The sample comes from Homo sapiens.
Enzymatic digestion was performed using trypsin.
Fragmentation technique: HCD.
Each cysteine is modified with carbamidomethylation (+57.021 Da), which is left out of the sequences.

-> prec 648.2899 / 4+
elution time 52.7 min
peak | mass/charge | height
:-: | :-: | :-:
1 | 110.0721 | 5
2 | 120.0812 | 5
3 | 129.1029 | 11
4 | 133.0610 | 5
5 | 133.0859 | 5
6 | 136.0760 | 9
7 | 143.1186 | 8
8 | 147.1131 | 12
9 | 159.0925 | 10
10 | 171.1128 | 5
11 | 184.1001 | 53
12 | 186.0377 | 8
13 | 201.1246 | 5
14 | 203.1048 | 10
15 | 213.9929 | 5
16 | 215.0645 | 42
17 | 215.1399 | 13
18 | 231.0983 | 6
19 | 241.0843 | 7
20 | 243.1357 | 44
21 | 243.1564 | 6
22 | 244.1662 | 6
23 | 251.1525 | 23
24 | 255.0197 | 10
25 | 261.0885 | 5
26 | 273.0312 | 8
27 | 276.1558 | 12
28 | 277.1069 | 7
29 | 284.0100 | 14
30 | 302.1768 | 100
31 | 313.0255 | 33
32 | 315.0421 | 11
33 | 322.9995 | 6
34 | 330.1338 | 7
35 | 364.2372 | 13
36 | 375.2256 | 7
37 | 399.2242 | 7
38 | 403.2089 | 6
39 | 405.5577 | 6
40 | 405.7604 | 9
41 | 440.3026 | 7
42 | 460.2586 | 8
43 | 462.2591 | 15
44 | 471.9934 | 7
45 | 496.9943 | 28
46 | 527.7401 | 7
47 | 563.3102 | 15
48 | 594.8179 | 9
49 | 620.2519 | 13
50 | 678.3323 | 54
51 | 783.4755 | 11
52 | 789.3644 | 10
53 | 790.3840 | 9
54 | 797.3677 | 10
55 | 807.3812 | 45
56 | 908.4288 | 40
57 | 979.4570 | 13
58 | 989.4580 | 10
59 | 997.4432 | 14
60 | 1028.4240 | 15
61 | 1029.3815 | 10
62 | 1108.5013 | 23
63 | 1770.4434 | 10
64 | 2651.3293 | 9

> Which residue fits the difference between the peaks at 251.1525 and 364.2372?
Measured gap 113.0847 versus residue mass 113.0841: a match to leucine or isoleucine (L/I).

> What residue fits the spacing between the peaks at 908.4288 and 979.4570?
For a gap of 71.0282, the match is alanine (A), with residue mass 71.0371.

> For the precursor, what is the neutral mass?
By the relation M = (m/z − 1.00728) × 4, M is 2589.130 Da.

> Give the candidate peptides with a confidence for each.
LHICASDGAEWLEEATEDTSVEK, 90%

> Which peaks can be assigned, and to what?
110.0721 imm(H)
129.1029 y1-H2O
147.1131 y1
159.0925 imm(W)
251.1525 b2
276.1558 y2
330.1338 internal-EEA
364.2372 b3
375.2256 y3
462.2591 y4
527.7401 b10^2+
563.3102 y5
678.3323 y6
789.3644 y7-H2O
797.3677 b7
807.3812 y7
908.4288 y8
979.4570 y9
1108.5013 y10